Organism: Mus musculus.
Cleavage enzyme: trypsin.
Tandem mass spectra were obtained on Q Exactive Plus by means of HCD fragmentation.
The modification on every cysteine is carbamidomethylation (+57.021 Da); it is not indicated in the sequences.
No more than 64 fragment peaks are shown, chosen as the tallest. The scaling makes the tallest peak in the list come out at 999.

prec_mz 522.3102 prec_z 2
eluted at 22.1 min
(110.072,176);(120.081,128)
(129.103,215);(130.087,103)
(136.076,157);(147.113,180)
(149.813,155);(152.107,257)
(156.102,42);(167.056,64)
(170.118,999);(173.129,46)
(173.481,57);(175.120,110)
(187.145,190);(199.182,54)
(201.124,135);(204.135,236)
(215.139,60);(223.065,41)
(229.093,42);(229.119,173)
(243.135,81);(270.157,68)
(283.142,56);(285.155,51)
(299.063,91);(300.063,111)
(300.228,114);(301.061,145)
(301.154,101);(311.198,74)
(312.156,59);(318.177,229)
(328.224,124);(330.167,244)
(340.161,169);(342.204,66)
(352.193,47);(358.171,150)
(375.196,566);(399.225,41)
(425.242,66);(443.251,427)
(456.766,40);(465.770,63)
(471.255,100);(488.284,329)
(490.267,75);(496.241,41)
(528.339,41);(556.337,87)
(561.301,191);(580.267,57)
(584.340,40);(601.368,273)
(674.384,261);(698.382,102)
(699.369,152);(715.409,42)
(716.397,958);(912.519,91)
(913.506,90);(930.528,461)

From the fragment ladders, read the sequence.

The uncharged mass of the precursor at m/z 522.3102 (2+) is 1042.606 Da.

We read the y series from the C-terminus, starting from water plus a proton (19.018):
y1 147.113: +128.095 = K
y2 204.135: +57.022 = G
y3 318.177: +114.042 = N
y4 375.196: +57.019 = G
y5 488.284: +113.088 = L/I
y6 601.368: +113.084 = L/I
y7 716.397: +115.029 = D
y? 930.528: +214.131 = perhaps L/I + T (order unknown)
How far from the last y ion to MH+? 113.09 = L/I

b series, read from the N-terminus, beginning at a proton (1.007):
b? 328.224: +327.217 = a gap, left open
b? 443.251: +115.027 = D
b? 556.337: +113.086 = L/I

Partial sequence: L{214.131}DLLGNGK. Any L could be I.

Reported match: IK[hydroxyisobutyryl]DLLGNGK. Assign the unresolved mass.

214.131: K[hydroxyisobutyryl], 214.132 by calculation
Total: 1042.602 Da calculated, 1042.606 Da from the precursor.

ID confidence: strong, 90%
Ions assigned:
mz,ion
129.103,y1-H2O
130.087,y1-NH3
147.113,y1
201.124,int DL-CO
204.135,y2
229.093,int GNG
229.119,int DL
270.157,b4-NH3++
285.155,int LGN
300.228,a2
301.154,y3-NH3
311.198,b2-NH3
318.177,y3
328.224,b2
330.167,int K[hydroxyisobutyryl]D
342.204,int DLL
358.171,y4-NH3
375.196,y4
399.225,int DLLG
425.242,b3-H2O
443.251,b3
456.766,y8-H2O++
465.770,y8++
471.255,y5-NH3
488.284,y5
528.339,a4
556.337,b4
584.340,y6-NH3
601.368,y6
698.382,y7-H2O
699.369,y7-NH3
716.397,y7
912.519,y8-H2O
913.506,y8-NH3
930.528,y8